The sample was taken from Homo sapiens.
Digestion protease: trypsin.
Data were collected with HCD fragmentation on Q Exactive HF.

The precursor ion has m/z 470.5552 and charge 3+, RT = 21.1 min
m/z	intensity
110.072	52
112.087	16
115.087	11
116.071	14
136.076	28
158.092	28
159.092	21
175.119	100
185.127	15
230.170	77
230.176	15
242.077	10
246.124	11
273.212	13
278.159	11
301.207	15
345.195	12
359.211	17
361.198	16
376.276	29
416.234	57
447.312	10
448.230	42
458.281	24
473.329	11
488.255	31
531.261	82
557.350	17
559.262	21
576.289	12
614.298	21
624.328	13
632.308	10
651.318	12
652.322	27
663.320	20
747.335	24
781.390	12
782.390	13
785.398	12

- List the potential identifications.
    (+229.16)-ADDTDSQSWR	99%

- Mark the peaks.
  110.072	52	unassigned
112.087	16	imm(R-NH3)
115.087	11	unassigned
116.071	14	unassigned
136.076	28	unassigned
158.092	28	y1-NH3
159.092	21	imm(W)
175.119	100	y1
185.127	15	unassigned
230.170	77	tag ion
230.176	15	unassigned
242.077	10	unassigned
246.124	11	unassigned
273.212	13	a1
278.159	11	unassigned
301.207	15	b1
345.195	12	unassigned
359.211	17	unassigned
361.198	16	y2
376.276	29	unassigned
416.234	57	b2
447.312	10	unassigned
448.230	42	y3
458.281	24	unassigned
473.329	11	unassigned
488.255	31	unassigned
531.261	82	b3
557.350	17	unassigned
559.262	21	y4-NH3
576.289	12	y4
614.298	21	b4-H2O
624.328	13	unassigned
632.308	10	b4
651.318	12	unassigned
652.322	27	unassigned
663.320	20	y5
747.335	24	b5
781.390	12	unassigned
782.390	13	unassigned
785.398	12	unassigned

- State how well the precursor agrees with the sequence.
  Calculation gives m/z 470.5547, hence an error of +1.1 ppm.